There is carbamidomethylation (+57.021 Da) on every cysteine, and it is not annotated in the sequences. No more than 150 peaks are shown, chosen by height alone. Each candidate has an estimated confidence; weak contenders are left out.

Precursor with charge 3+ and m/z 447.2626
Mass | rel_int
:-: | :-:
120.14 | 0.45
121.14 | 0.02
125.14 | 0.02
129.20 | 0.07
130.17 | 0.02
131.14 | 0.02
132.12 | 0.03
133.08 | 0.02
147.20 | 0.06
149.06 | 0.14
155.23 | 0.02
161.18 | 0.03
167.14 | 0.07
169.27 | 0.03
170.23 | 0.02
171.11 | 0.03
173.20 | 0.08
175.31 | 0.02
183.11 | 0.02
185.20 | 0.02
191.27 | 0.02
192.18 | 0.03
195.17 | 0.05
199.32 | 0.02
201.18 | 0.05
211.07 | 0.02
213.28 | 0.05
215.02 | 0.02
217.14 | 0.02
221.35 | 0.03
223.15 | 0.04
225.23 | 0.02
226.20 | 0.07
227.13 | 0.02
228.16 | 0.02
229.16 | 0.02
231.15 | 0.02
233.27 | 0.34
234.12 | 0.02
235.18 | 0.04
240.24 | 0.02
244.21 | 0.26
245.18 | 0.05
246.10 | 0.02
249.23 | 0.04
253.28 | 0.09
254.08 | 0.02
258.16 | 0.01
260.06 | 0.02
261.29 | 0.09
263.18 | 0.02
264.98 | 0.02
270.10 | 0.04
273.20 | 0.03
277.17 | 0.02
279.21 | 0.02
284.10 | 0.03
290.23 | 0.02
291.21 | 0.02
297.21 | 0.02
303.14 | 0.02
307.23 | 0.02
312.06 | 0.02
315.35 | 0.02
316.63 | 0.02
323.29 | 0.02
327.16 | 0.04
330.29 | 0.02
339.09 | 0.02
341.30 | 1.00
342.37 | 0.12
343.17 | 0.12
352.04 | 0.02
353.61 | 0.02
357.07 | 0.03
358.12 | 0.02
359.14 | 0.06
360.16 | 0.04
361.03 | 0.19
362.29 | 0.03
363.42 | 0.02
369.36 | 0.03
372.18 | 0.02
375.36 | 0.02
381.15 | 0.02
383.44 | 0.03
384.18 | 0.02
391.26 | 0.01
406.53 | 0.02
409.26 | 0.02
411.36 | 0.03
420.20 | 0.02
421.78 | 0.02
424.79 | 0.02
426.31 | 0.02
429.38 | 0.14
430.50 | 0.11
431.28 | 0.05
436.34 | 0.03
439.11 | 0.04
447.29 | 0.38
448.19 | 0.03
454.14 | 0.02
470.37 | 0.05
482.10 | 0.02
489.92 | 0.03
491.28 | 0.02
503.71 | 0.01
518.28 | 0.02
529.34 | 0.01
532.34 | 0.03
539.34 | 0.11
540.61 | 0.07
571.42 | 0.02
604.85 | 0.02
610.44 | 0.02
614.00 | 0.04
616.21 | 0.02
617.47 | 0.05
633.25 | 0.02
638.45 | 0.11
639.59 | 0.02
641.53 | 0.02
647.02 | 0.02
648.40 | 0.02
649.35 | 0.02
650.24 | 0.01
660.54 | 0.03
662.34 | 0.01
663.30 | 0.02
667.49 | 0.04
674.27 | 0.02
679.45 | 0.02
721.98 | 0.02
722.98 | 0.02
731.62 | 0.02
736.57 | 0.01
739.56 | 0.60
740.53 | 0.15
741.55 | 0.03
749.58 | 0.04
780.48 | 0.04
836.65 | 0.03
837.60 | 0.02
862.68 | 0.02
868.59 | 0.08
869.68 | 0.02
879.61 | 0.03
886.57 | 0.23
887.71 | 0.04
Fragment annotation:
m/z 147.20: y(1) +K
m/z 244.21: y(2) +P
m/z 341.30: y(3) +P
m/z 610.44: y(6) +PGD
m/z 879.61: y(8) +LR
m/z 361.03: y(10)^3 +TV
m/z 261.29: b(2) +LF
m/z 362.29: b(3) +T
m/z 233.27: a(2)
m/z 120.14: imm F
Top hit: LFTVLRPGDPPK
Match confidence: 0.99
Runners-up: none found
Mods: none | Molecular formula: C63H102N16O16 | Theoretical neutral mass: 1338.7660 Da | Share of listed intensity explained: 30% | Bond coverage: 7 of 11 | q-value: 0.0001 | Protein's organism: Deinococcus radiodurans | Order taken from the database: L1-F2, L5-R6, P7-D9

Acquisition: Peptides were produced with trypsin as the protease. Fragmentation was done with HCD. Fragment tolerance: 0.5 m/z.